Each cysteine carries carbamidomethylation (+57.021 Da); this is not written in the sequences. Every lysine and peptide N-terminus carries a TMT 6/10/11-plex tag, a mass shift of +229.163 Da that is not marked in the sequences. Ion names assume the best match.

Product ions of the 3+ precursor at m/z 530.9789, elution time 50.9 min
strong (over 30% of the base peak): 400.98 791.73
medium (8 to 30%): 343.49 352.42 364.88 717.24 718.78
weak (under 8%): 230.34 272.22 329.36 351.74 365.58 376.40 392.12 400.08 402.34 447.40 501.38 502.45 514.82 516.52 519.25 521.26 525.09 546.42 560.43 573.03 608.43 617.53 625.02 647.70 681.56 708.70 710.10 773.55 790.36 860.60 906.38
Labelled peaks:
- 376.40: y1
- 447.40: y2
- 791.73: y6
- 625.02: y10++
- 400.98: b5++
- 516.52: b8++
- 501.38: a3
- 343.49: b1 or b4++
- 525.09: p-H2O+++
Putative peptide: LGERN[Deamidated]GSSLAK 98%
Modified residues: deamidation on N5
Formula: C62[13C]8H121N17[15N]2O22
Mass error: +0.4 ppm
Matched intensity: 61%
Backbone bonds with an ion: 5 of 10
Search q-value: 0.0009
Protein match: Histone H1.10 (H1-10, Q92522)
Protein positions: 59-69
Order not fixed by the main ion series: G2-N5, G6-S8

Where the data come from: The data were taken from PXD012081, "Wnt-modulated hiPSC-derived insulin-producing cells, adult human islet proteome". Species sampled: Homo sapiens. Recorded for this sample: run type: fraction series; material: hiPSC-derived pancreatic endocrine cells and adult pancreatic islets (mixed in TMT pool); extract: basic pH reversed-phase peptide fraction. Digestion protease: trypsin. MS2 spectra: CID, acquired on Orbitrap Fusion. The fragment scans are low resolution (about ±0.5 m/z).